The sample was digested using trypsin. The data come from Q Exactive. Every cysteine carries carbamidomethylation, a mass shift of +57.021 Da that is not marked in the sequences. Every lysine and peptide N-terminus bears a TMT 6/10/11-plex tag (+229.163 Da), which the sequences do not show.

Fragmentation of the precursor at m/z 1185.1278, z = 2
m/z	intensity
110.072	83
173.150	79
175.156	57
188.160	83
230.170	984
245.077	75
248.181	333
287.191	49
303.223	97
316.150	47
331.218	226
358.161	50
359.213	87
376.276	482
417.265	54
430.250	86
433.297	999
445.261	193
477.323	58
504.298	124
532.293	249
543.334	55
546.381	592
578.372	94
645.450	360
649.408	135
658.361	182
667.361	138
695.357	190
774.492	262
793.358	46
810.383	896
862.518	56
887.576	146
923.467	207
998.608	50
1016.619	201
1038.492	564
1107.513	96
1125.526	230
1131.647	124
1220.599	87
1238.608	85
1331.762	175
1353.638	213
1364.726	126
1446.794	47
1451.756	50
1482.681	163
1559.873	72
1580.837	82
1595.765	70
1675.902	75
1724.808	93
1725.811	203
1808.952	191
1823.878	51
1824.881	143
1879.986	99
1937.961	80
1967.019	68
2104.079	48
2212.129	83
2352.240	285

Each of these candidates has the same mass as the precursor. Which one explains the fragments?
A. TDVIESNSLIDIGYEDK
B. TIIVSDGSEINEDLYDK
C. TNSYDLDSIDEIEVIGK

TNSYDLDSIDEIEVIGK, choice C.

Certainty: 99%
Marked peaks:
cleaved tag	230.17
internal-DE	245.08
a1	303.22
internal-LDS	316.15
b1	331.22
internal-IDE	358.16
y1	376.28
a2	417.27
y2	433.30
b2	445.26
a3	504.30
b3	532.29
y3	546.38
y4	645.45
a4	667.36
b4	695.36
y5	774.49
b5-NH3	793.36
b5	810.38
y6	887.58
b6	923.47
y7-H2O	998.61
y7	1016.62
b7	1038.49
b8-H2O	1107.51
b8	1125.53
y8	1131.65
b9-H2O	1220.60
b9	1238.61
y10	1331.76
b10	1353.64
y11	1446.79
b11	1482.68
y12	1559.87
b12	1595.77
b13	1724.81
b14	1823.88